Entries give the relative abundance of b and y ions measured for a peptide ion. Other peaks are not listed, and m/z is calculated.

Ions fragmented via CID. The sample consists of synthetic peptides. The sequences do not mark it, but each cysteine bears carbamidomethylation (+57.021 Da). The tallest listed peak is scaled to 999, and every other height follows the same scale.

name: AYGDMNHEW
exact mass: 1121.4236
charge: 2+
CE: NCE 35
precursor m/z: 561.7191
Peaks
205.097/100 <y1>
235.108/190 <b2>
292.129/50 <b3>
334.140/30 <y2>
358.645/10 <y5++>
395.153/20 <b7++>
407.156/80 <b4>
416.158/10 <y6++>
444.669/40 <y7++>
459.674/190 <b8++>
471.199/90 <y3>
526.201/200 <y8++>
538.197/210 <b5>
585.242/120 <y4>
652.240/90 <b6>
716.282/140 <y5>
789.298/130 <b7>
831.309/90 <y6>
888.331/999 <y7>
918.341/260 <b8>

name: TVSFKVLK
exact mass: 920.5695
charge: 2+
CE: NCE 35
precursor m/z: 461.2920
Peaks
147.113/20 <y1>
201.123/190 <b2>
260.197/10 <y2>
288.155/20 <b3>
359.265/20 <y3>
361.234/250 <y6++>
410.768/70 <y7++>
435.224/30 <b4>
487.360/20 <y4>
634.429/60 <y5>
662.387/30 <b6>
721.461/999 <y6>
775.471/70 <b7>

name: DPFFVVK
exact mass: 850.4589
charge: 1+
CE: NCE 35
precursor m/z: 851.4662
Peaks
360.155/20 <b3>
492.318/30 <y4>
507.224/50 <b4>
606.292/140 <b5>
639.386/50 <y5>
705.361/110 <b6>
736.439/999 <y6>

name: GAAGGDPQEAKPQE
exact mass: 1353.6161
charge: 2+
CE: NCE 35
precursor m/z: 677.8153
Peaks
200.103/10 <b3>
257.124/20 <b4>
314.146/30 <b5>
373.172/30 <y3>
429.173/350 <b6>
463.733/160 <y8++>
501.267/40 <y4>
521.246/40 <y9++>
526.226/30 <b7>
540.259/20 <b12++>
549.757/60 <y10++>
572.304/310 <y5>
578.267/220 <y11++>
613.786/260 <y12++>
649.305/30 <y13++>
654.284/130 <b8>
701.346/110 <y6>
783.327/360 <b9>
829.405/30 <y7>
854.364/10 <b10>
926.458/999 <y8>
982.459/20 <b11>
1041.485/80 <y9>
1098.506/60 <y10>
1155.528/50 <y11>
1226.565/20 <y12>

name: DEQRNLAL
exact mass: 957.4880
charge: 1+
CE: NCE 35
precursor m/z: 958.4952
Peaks
529.237/80 <b4>
586.367/30 <y5>
643.279/50 <b5>
714.426/849 <y6>
756.363/50 <b6>
827.401/140 <b7>
843.468/999 <y7>